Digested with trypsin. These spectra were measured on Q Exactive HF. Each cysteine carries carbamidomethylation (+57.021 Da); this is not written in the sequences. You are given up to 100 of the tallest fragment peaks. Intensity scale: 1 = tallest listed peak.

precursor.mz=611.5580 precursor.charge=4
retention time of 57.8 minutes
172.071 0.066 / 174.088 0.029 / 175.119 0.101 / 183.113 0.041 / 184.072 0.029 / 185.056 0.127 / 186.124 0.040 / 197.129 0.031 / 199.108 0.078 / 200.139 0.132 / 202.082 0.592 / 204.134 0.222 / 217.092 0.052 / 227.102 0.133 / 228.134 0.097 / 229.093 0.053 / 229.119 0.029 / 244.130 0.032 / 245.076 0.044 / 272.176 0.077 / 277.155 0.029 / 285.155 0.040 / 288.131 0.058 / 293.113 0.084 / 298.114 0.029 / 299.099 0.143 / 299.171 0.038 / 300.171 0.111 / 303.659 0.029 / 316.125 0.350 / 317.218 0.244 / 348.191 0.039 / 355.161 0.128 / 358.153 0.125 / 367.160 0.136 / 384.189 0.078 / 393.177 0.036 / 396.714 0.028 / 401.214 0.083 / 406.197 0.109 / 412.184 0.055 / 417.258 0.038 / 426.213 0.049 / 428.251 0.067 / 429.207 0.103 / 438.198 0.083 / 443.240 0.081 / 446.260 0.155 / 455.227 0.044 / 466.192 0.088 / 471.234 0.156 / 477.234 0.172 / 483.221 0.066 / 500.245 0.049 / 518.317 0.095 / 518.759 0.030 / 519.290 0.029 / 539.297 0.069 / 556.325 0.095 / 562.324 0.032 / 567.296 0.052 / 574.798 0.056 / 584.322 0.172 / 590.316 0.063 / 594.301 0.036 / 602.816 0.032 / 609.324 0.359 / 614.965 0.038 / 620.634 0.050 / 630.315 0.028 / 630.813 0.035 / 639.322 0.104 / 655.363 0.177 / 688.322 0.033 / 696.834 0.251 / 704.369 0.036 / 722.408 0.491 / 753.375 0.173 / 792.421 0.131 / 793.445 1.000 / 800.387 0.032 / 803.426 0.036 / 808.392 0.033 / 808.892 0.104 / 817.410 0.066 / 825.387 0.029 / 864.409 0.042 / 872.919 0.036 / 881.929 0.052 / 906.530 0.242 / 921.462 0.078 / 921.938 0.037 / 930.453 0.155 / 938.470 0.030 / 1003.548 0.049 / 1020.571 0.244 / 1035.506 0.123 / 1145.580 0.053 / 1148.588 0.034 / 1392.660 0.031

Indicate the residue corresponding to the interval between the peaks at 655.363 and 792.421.
The observed gap, 137.058, agrees with the residue mass of histidine (H), 137.059.

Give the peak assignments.
175.119: y1, 272.176: a2, 285.155: int. GNI, 300.171: b2, 355.161: int. PEQ, 358.153: int. WGN, 396.714: y6 2+, 417.258: y3, 443.240: a4, 471.234: b4, 556.325: a5, 567.296: b5-NH3, 574.798: y9 2+, 584.322: b5, 620.634: y15 3+, 630.315: y10-H2O 2+, 630.813: y10-NH3 2+, 639.322: y10 2+, 655.363: y5, 688.322: y11-NH3 2+, 696.834: y11 2+, 753.375: y12 2+, 792.421: y6, 808.392: y13-H2O 2+, 808.892: y13-NH3 2+, 817.410: y13 2+, 872.919: y14-H2O 2+, 881.929: y14 2+, 921.462: y7, 921.938: y15-NH3 2+, 930.453: y15 2+, 938.470: b8, 1035.506: y8, 1148.588: y9, 1392.660: y11

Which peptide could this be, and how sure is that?
IWGNIPEQLDEINEHHTNKR
Reliability: confident
Apparently also in the isolation window: SNNLALYEIGK, charge 2, m/z 611.33; its peaks: 202.082: b2, 204.134: y2, 316.125: b3, 317.218: y3, 429.207: b4, 446.260: y4, 500.245: b5, 609.324: y5, 722.408: y6, 793.445: y7, 906.530: y8, 1020.571: y9